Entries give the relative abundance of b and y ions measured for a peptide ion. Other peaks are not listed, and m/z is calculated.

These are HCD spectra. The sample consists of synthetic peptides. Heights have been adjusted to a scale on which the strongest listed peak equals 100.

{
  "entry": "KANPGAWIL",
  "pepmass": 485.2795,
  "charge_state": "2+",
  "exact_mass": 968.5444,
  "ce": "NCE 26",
  "mzs": [132.102, 245.186, 314.182, 363.190, 419.732, 468.257, 539.294, 656.377, 725.373, 838.457],
  "intensities": [32, 13, 9, 15, 3, 3, 23, 7, 100, 48],
  "label": ["y1", "y2", "b3", "b7++", "b8++", "b5", "b6", "y6", "b7", "b8"]
}

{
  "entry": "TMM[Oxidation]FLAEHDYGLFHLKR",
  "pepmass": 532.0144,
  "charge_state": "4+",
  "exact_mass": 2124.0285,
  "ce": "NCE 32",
  "mzs": [175.119, 233.095, 277.182, 303.214, 350.716, 380.131, 407.258, 416.298, 429.232, 435.769, 472.246, 495.925, 517.301, 533.619, 553.357, 574.814, 582.642, 631.654, 643.344, 675.334, 700.425, 707.865, 743.383, 799.926, 813.509, 870.531, 873.460, 1033.594, 1148.621],
  "intensities": [36, 28, 21, 14, 18, 7, 2, 34, 24, 9, 2, 34, 28, 34, 35, 25, 47, 58, 60, 3, 26, 28, 100, 65, 3, 22, 29, 17, 11],
  "label": ["y1", "b2", "y4++", "y2", "y5++", "b3", "y6++", "y3", "y10+++", "y7++", "y11+++", "y12+++", "y8++", "y13+++", "y4", "y9++", "y14+++", "y15+++", "y10++", "y16+++", "y5", "y11++", "y12++", "y13++", "y6", "y7", "y14++", "y8", "y9"]
}

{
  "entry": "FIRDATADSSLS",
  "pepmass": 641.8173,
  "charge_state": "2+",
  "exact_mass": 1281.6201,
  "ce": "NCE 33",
  "mzs": [106.050, 219.134, 261.160, 306.166, 352.690, 388.208, 393.198, 417.261, 445.722, 489.238, 532.288, 532.754, 603.325, 704.373, 775.410, 890.437, 977.469, 1022.475, 1064.501, 1177.585],
  "intensities": [5, 41, 6, 2, 5, 7, 2, 5, 56, 11, 7, 2, 12, 27, 38, 70, 26, 3, 100, 2],
  "label": ["y1", "y2", "b2", "y3", "b6++", "b7++", "y4", "b3", "b8++", "b9++", "b4", "b10++", "b5", "b6", "b7", "b8", "b9", "y10", "b10", "b11"]
}

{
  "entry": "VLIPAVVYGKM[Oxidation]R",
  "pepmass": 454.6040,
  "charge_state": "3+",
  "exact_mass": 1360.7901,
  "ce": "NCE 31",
  "mzs": [175.119, 213.160, 225.628, 254.139, 322.154, 326.244, 335.671, 385.205, 434.739, 450.249, 470.258, 494.334, 507.271, 518.784, 575.326, 593.402, 631.868, 670.334, 769.403, 868.471, 939.508, 1036.561],
  "intensities": [2, 53, 1, 1, 1, 2, 2, 3, 11, 1, 9, 1, 14, 100, 18, 1, 1, 21, 18, 8, 6, 4],
  "label": ["y1", "b2", "y3++", "y4++", "y2", "b3", "y5++", "y6++", "y7++", "y3", "y8++", "b5", "y4", "y9++", "y10++", "b6", "y11++", "y5", "y6", "y7", "y8", "y9"]
}

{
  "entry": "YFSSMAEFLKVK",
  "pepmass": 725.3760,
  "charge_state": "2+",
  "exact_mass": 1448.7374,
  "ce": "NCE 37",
  "mzs": [147.113, 246.181, 311.139, 374.276, 398.171, 417.758, 483.278, 485.203, 487.360, 526.794, 570.310, 634.429, 643.844, 763.471, 834.508, 965.549, 1052.581, 1139.613, 1286.681],
  "intensities": [43, 50, 100, 90, 21, 2, 5, 1, 54, 4, 4, 46, 2, 31, 59, 29, 30, 79, 9],
  "label": ["y1", "y2", "b2", "y3", "b3", "y7++", "y8++", "b4", "y4", "y9++", "y10++", "y5", "y11++", "y6", "y7", "y8", "y9", "y10", "y11"]
}

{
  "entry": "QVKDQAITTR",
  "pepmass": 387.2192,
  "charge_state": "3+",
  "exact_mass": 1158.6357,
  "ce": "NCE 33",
  "mzs": [175.119, 189.111, 228.134, 236.132, 245.653, 276.167, 300.161, 335.680, 377.214, 466.762, 471.256, 490.298, 516.296, 561.336, 599.315, 670.352, 689.394, 804.421],
  "intensities": [23, 1, 1, 1, 1, 13, 1, 1, 100, 3, 12, 38, 1, 13, 1, 2, 5, 6],
  "label": ["y1", "y3++", "b2", "b4++", "y4++", "y2", "b5++", "b6++", "y3", "y8++", "b4", "y4", "y9++", "y5", "b5", "b6", "y6", "y7"]
}

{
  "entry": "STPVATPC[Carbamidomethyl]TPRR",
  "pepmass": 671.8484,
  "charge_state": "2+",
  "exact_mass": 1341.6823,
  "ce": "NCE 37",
  "mzs": [175.119, 189.087, 286.140, 385.208, 393.706, 444.229, 479.748, 577.809, 786.404, 887.452, 958.489, 1154.610],
  "intensities": [28, 4, 4, 4, 5, 4, 5, 100, 33, 14, 15, 4],
  "label": ["y1", "b2", "b3", "b4", "y6++", "y7++", "y8++", "y10++", "y6", "y7", "y8", "y10"]
}